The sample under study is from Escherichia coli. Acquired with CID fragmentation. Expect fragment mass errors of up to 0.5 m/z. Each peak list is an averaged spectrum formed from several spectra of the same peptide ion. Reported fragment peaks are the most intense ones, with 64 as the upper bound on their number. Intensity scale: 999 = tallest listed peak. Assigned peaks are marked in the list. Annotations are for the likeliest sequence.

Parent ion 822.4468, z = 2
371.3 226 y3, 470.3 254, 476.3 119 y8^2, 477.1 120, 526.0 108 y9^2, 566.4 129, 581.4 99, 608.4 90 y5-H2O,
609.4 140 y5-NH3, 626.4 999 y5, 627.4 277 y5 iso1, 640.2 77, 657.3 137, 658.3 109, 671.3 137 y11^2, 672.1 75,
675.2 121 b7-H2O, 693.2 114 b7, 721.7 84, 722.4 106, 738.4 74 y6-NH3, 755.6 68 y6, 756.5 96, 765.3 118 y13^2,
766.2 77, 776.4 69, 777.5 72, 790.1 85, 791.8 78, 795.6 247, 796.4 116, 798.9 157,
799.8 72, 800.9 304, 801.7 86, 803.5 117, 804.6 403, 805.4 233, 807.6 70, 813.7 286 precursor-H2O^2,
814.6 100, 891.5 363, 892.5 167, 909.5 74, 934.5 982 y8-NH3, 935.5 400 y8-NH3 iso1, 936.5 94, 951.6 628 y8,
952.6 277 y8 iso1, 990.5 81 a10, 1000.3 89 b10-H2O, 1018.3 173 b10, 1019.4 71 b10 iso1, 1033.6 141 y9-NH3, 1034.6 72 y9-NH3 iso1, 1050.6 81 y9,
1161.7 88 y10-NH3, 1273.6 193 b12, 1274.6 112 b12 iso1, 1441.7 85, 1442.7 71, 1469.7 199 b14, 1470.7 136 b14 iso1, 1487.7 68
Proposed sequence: GGSTYQVPVEVRPVR (0.99)
Modifications: none; Calculated mass: 1642.8791 Da; Cleavages seen: 8 of 14; Order not fixed by the main ion series: S3-T4, Y5-Q6, P8-V9, V11-R12, P13-V14